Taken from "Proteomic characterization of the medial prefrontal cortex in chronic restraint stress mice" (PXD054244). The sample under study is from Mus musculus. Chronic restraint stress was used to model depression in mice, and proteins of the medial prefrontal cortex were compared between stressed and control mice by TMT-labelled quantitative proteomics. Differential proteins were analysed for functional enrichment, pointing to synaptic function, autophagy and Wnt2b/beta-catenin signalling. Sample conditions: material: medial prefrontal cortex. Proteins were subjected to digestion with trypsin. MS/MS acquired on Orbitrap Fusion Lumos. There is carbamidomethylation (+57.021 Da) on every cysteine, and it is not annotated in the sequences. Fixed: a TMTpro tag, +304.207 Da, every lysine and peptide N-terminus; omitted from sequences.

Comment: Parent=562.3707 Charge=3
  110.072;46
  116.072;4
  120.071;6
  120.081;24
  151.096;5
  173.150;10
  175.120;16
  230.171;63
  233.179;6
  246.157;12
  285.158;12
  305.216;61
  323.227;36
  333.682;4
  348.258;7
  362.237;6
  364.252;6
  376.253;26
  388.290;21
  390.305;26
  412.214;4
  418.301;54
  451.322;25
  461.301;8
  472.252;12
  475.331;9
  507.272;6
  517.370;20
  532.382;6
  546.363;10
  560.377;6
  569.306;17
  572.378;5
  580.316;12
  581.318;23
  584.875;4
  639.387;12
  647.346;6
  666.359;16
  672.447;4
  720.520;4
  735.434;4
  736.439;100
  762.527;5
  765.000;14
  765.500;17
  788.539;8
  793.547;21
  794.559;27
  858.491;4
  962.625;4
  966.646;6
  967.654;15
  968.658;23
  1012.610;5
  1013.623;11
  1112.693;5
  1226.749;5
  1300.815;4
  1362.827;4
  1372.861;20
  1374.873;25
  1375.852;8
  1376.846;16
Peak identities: 451.322 [y1 +K] | 639.387 [y3 +GM] | 736.439 [y4 +P] | 584.875 [y5++ +K] | 418.301 [b1 +I] | 517.370 [b2 +V] | 390.305 [a1] | 305.216 [intact tag]
Suggested sequence: IVKPGMK (0.99)
Modified residues: only the fixed ones
Formula: C59[13C]21H140N12[15N]6O17S
Theoretical neutral mass: 1684.0891 Da
Bond coverage: 5 of 6
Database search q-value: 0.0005
Protein match: Nucleoprotein TPR (Tpr, F6ZDS4)
Position in protein: 462-468
Residues whose order the peaks leave open: G5-M6